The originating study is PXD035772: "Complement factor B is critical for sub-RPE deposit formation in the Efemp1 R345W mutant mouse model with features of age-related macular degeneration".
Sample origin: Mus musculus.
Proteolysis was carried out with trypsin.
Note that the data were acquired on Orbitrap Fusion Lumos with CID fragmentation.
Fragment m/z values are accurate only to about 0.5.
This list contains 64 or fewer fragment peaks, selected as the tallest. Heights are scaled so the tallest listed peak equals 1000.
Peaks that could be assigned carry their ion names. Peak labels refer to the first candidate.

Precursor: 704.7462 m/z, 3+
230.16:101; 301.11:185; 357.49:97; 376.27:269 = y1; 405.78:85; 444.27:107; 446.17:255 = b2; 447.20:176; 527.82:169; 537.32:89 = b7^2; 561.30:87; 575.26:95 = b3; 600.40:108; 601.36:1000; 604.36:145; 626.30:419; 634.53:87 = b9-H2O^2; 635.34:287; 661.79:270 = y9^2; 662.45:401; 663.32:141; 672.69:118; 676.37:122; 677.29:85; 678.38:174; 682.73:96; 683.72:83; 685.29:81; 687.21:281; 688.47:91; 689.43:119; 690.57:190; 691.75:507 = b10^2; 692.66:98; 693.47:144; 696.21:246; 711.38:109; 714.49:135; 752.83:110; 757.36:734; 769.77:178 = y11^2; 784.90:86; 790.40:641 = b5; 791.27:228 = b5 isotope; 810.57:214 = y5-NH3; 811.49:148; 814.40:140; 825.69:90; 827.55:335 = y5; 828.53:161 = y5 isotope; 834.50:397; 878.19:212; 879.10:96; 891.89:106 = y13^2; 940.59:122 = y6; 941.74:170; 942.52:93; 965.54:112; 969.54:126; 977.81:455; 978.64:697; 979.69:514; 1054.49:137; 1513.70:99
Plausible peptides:
* (tmt)-TDESQPWVLPVVRK(tmt), probability 99%
Modified residues: a TMT 6/10/11-plex tag on the N-terminus and a TMT 6/10/11-plex tag on K14
Molecular formula: C91[13C]8H160N22[15N]2O26
Cleavages seen: 9 of 13
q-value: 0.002
Source protein: Aspartate aminotransferase, cytoplasmic (Got1, P05201)
Residues: 43-56
Species: Mus musculus
Order taken from the database: S4-Q5, P6-W7, V11-R13